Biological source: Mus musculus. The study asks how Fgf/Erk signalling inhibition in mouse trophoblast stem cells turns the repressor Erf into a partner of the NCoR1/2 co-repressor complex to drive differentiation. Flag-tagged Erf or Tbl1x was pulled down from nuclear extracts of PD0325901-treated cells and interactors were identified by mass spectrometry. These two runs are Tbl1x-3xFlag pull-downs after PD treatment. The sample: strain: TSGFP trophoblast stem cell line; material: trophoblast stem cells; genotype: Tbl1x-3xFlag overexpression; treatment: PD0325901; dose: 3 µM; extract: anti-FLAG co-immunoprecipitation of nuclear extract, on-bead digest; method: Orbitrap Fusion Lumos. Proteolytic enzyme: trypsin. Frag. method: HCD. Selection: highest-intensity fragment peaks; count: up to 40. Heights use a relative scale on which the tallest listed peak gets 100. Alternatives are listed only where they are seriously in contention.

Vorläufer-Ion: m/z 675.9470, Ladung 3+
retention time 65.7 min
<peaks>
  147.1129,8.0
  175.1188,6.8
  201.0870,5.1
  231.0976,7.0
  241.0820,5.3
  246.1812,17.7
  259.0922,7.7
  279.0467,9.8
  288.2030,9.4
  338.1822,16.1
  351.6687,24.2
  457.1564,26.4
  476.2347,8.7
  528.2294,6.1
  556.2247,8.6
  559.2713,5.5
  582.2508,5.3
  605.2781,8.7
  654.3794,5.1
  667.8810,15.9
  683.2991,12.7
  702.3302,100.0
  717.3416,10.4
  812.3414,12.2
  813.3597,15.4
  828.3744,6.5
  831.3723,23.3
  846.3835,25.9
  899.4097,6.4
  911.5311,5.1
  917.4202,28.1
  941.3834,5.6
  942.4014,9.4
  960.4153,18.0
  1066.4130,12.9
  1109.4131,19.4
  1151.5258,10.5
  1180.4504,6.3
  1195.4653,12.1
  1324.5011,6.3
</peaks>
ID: AKTEESAEAC(mmts)EEPEDDVK (confidence 99%)
Chemical formula: C80H128N20O37S2; Calculated monoisotopic mass: 2024.8191 Da; Cleavages seen: 11 of 17; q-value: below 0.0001; From protein: ATP-dependent RNA helicase DDX18 (Ddx18, Q8K363); Location: 129-146; Taxon: Mus musculus; Order not shown by the fragments: A1-E5, S6-A7
Assigned peaks:
702.3302  y6
917.4202  b9
457.1564  internal PEDD
846.3835  b8
351.6687  y6++
831.3723  y7
1109.4131  y9
960.4153  y8
246.1812  y2
813.3597  y7-H2O
1066.4130  b10
1195.4653  b11
717.3416  b7
279.0467  internal C(mmts)E
942.4014  y8-H2O
605.2781  y5
476.2347  y4
556.2247  internal PEDDV
147.1129  y1
259.0922  internal EE
231.0976  internal TE
828.3744  b8-H2O
899.4097  b9-H2O
1180.4504  y10
1324.5011  b12
559.2713  b5
241.0820  internal EE-H2O
201.0870  internal AE